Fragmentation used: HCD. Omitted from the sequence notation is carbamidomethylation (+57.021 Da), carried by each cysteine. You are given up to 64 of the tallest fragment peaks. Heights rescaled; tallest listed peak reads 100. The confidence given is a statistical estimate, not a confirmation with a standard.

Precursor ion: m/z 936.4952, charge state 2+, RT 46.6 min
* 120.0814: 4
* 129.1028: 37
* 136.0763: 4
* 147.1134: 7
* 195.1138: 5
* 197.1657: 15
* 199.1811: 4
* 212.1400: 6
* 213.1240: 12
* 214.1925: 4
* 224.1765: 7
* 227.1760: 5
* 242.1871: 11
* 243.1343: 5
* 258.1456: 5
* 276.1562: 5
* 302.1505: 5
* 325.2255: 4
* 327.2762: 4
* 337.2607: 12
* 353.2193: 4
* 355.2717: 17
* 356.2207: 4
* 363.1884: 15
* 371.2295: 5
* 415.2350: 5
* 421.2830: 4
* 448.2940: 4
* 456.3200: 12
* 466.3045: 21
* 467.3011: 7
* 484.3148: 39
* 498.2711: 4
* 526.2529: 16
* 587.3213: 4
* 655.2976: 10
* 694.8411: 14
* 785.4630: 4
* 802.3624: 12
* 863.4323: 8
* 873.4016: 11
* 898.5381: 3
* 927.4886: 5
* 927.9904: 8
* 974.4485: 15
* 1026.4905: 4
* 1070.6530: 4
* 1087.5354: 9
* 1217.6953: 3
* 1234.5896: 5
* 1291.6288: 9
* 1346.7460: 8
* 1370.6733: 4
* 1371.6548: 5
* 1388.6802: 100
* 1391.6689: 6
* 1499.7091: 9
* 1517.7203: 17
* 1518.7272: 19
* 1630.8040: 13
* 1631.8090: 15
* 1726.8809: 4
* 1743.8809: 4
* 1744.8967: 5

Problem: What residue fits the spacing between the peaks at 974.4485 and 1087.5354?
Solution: That is a gap of 113.0869, so it matches leucine or isoleucine (L/I) (residue mass 113.0841).

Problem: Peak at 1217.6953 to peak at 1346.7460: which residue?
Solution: The spacing comes out at 129.0507. That corresponds to glutamate (E), residue mass 129.0426.

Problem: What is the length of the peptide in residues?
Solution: 16 amino acid residues.

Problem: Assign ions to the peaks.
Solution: 147.1134 = y1 | 276.1562 = y2 | 363.1884 = y3 | 526.2529 = y4 | 655.2976 = y5 | 802.3624 = y6 | 873.4016 = y7 | 974.4485 = y8 | 1087.5354 = y9 | 1291.6288 = y11 | 1388.6802 = y12 | 694.8411 = y12²⁺ | 1517.7203 = y13 | 1630.8040 = y14 | 1743.8809 = y15 | 242.1871 = b2 | 355.2717 = b3 | 484.3148 = b4 | 785.4630 = b7 | 898.5381 = b8 | 1217.6953 = b11 | 1346.7460 = b12 | 129.1028 = y1-H2O | 258.1456 = y2-H2O | 1370.6733 = y12-H2O | 1371.6548 = y12-NH3 | 1499.7091 = y13-H2O | 224.1765 = b2-H2O | 337.2607 = b3-H2O | 466.3045 = b4-H2O | 214.1925 = a2 | 327.2762 = a3 | 456.3200 = a4 | 927.4886 = p-H2O²⁺ | 927.9904 = p-NH3²⁺ | 199.1811 = internal LI-CO | 227.1760 = internal LI | 243.1343 = internal IE | 302.1505 = internal PGF | 356.2207 = internal LIE | 415.2350 = internal PGFL | 587.3213 = internal PGFLTA | 120.0814 = imm. F | 136.0763 = imm. Y | 1518.7272 = y13 M+1 | 1631.8090 = y14 M+1 | 1744.8967 = y15 M+1

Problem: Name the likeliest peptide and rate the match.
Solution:
1. KLIEPGFLTAFEYSEK [0.99]

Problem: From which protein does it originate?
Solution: Meiotic recombination protein DMC1/LIM15 homolog (DMC1, Q14565), residues 79 to 94.

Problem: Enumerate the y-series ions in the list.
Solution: y1, y2, y3, y4, y5, y6, y7, y8, y9, y11, y12, y13, y14 and y15.